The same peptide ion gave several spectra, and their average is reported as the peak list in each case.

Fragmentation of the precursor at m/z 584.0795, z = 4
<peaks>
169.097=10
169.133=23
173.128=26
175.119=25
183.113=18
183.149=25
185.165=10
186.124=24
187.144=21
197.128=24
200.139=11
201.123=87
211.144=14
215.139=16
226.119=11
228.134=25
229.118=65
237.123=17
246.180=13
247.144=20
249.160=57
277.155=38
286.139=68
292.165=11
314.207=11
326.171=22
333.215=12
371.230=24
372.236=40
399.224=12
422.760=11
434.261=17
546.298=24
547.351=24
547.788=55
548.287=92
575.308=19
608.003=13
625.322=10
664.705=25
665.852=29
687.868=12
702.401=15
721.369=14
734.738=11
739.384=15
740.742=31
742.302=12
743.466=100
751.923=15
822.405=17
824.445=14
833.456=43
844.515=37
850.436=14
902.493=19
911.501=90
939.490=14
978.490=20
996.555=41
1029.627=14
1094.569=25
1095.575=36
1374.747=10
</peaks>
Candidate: IN[Deamidated]LGIGVYKDETGKTPVLTSVK
Estimated probability: 0.99
Mods: deamidation on N2; Molecular formula: C105H177N25O34; Calculated monoisotopic mass: 2332.2890 Da; Matched intensity: 57%; Bond coverage: 14 of 21; From protein: Aspartate aminotransferase (aspC, P00509); Residues: 29-50; Organism: Escherichia coli; Residues the ladder does not order: G6-V7, D10-T12, G13-K14, P16-L18, V21-K22
Assigned peaks:
internal PV-CO	169.133
internal GK	186.124
internal LT-CO	187.144
internal PV	197.128
a2	201.123
internal LT	215.139
internal GIG	228.134
b2	229.118
y2	246.180
internal N[Deamidated]LG	286.139
internal YK	292.165
a3	314.207
y3	333.215
a4	371.230
y7++	372.236
b4	399.224
y8++	422.760
y4	434.261
y17+++	608.003
y19+++	664.705
y20+++	702.401
y21+++	740.742
y7	743.466
y14++	751.923
y15-H2O++	824.445
y15++	833.456
y8	844.515
y17-H2O++	902.493
y17++	911.501
y19++	996.555
y10	1029.627
y13	1374.747

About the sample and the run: organism=Escherichia coli. Acquired with HCD fragmentation.